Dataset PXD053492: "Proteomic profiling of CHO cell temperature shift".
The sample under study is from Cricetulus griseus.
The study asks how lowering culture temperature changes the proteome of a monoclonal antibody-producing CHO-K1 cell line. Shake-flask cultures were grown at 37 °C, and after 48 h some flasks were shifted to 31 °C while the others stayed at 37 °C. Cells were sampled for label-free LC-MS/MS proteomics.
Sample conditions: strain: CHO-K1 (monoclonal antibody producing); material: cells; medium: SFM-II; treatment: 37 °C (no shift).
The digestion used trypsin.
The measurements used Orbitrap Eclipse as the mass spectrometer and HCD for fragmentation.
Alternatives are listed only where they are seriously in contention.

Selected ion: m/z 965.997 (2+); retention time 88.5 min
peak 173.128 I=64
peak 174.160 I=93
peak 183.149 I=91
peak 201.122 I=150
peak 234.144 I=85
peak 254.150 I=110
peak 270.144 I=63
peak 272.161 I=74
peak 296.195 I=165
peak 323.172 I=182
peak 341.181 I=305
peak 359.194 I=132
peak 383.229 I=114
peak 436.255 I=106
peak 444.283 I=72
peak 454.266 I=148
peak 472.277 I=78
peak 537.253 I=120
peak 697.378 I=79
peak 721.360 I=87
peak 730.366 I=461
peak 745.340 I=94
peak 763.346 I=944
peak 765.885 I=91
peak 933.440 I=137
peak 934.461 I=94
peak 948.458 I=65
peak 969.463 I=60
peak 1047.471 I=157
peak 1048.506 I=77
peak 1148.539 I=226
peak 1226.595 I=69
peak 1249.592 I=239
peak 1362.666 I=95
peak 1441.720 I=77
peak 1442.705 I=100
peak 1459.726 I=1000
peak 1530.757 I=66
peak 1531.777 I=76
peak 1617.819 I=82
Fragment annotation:
234.144  y2 +SK
537.253  y5 +STD
763.346  y7 +PE
933.440  y9 +GL
1148.539  y11 +TN
1249.592  y12 +T
1362.666  y13 +L
1459.726  y14 +P
730.366  y14^2+
1530.757  y15 +A
765.885  y15^2+
1617.819  y16 +S
201.122  b2 +LS
472.277  b5 +LSA
745.340  y7-18
1441.720  y14-18
1442.705  y14-17
721.360  y14-18^2+
296.195  b3-18
383.229  b4-18
454.266  b5-18
173.128  a2
444.283  a5
254.150  int. LSA-18
272.161  int. LSA
359.194  int. SLSA
Leading candidate: LSLSAPLTTNGLPESTDSK
Reliability: 99%
Modified residues: none
Formula: C82H139N21O32
Share of listed intensity explained: 77%
Bond coverage: 11 of 18
Stretches of unproven order: L1-S2, T9-N10, G11-L12, P13-E14, S15-D17, S18-K19